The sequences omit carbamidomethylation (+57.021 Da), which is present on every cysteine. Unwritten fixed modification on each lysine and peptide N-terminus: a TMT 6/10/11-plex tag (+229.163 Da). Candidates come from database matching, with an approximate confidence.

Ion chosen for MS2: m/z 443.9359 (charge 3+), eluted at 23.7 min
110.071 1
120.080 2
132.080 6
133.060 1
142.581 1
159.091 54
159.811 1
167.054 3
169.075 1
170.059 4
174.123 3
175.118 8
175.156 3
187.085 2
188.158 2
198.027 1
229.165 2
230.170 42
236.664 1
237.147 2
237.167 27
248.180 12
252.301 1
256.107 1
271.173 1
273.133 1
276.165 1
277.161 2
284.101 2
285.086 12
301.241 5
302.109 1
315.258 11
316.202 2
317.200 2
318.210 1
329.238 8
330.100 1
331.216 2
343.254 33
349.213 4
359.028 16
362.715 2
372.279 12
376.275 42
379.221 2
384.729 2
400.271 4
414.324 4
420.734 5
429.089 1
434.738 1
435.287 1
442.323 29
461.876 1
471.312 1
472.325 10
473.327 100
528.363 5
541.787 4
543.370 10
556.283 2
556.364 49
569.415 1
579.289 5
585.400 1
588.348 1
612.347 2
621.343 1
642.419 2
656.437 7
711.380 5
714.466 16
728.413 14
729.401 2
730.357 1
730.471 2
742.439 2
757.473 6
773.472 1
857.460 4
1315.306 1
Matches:
  LVNWDPK	high, 99%
Theoretical neutral mass: 1328.7858 Da
Error: +0.0 ppm
Bonds covered: 6 of 6
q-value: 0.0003
Protein match: Valine--tRNA ligase (valS, A0A5P6NAD4)
Observed mass: 1328.786 Da
Order taken from the database: none
Ions assigned:
imm(W)	159.091
cleaved tag	230.170
y2++	237.167
a1	315.258
b1	343.254
y1	376.275
a2	414.324
b2	442.323
y2	473.327
b3	556.364
y3	588.348
b4	742.439

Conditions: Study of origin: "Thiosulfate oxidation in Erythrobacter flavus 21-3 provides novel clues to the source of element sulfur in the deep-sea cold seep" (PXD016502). Sample species: Qipengyuania flava. Sample details: strain: 21-3; genome: CP032228; material: cells; genotype: wild type; medium: 2216E marine broth in artificial seawater. Protease used: trypsin. MS/MS on Q Exactive Plus, fragmentation by HCD.